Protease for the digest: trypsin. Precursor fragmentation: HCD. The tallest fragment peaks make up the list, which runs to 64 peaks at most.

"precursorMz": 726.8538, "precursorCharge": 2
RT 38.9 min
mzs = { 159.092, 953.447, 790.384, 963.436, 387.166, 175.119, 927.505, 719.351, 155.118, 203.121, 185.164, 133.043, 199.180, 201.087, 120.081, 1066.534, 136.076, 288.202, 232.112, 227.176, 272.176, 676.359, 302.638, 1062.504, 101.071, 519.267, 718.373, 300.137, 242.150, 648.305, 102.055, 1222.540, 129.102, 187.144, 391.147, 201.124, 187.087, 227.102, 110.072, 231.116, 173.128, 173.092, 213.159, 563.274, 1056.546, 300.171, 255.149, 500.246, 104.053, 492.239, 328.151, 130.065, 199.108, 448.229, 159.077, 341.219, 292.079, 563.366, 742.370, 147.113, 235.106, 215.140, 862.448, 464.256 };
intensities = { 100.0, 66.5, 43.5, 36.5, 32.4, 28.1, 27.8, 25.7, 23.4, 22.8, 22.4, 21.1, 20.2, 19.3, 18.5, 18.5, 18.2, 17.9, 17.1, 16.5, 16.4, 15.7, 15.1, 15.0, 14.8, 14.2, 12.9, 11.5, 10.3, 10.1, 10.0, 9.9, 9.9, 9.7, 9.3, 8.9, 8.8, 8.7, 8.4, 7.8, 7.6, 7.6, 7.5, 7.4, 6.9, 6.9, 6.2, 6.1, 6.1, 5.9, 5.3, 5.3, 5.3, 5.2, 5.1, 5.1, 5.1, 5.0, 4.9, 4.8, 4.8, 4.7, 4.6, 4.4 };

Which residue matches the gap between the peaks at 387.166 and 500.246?
The gap amounts to 113.080; the matching residue is leucine or isoleucine (L/I) at residue mass 113.084.

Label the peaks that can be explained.
- 159.092: immonium W
- 953.447: y8
- 790.384: y7
- 387.166: b3
- 175.119: y1
- 719.351: y6
- 201.087: b2
- 1066.534: y9
- 136.076: immonium Y
- 272.176: WL-CO internal
- 519.267: y4
- 648.305: y5
- 102.055: immonium E
- 173.092: a2
- 300.171: WL internal
- 500.246: b4
- 448.229: y3
- 159.077: AS internal
- 235.106: YA internal

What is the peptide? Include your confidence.
#1 AEWLYAAEASWR | 90%
Probably co-isolated: VMC[+57.0215]VGDDIAWMR (2+, m/z 726.83): b2 231.116, b3 391.147, y3 492.239, y4 563.274, y5 676.359, y8 963.436, y9 1062.504, y10 1222.540